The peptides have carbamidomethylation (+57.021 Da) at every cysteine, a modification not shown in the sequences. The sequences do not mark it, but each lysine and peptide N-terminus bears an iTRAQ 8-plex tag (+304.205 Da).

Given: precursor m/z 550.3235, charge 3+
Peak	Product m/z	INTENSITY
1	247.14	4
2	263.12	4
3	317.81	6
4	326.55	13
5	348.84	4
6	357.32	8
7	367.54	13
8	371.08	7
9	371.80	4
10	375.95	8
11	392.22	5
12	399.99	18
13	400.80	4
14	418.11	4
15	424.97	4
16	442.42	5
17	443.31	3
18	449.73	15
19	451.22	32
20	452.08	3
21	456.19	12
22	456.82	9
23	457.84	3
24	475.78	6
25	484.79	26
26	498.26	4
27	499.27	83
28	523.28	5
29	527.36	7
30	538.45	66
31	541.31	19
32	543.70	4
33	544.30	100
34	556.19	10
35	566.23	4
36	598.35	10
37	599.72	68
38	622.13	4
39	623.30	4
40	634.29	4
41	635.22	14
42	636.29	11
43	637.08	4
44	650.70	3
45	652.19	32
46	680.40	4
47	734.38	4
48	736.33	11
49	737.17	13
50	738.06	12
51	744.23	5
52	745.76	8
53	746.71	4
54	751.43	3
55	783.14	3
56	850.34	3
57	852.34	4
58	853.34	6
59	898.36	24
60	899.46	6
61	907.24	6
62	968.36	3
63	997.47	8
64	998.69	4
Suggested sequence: AFLFDVNSK (confidence 99%)
Modifications: only the fixed ones
Precursor mass error: +2.5 ppm
Cleavages seen: 6 of 8
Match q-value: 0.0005
Protein: GTP-binding protein GTR2 (GTR2, P53290)
Location: 205-213
Neutral mass: 1647.949 Da
Order taken from the database: A1-F2, L3-F4
Ions assigned:
544.30  prec-H2O^3+
499.27  b6^2+
599.72  b8^2+
538.45  y2
451.22  y1
652.19  y3
898.36  b5
449.73  b5^2+
635.22  y3-NH3
326.55  y3^2+
556.19  b7^2+
997.47  b6
899.46  b5 iso1
392.22  b4^2+
523.28  b2
734.38  y4-NH3
634.29  y3-H2O
452.08  y1 iso1
751.43  y4

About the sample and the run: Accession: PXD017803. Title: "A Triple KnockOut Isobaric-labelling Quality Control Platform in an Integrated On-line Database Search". The sample is from Saccharomyces cerevisiae. Yeast digests labelled with TMTpro following the SL-TMT protocol; analysed on Orbitrap Fusion/Fusion Lumos by real-time search SPS-MS3 or high-resolution MS2. Protein cleavage by trypsin. Which fragmentation method? CID. Fragments were measured at unit resolution, so match them within 0.5 m/z.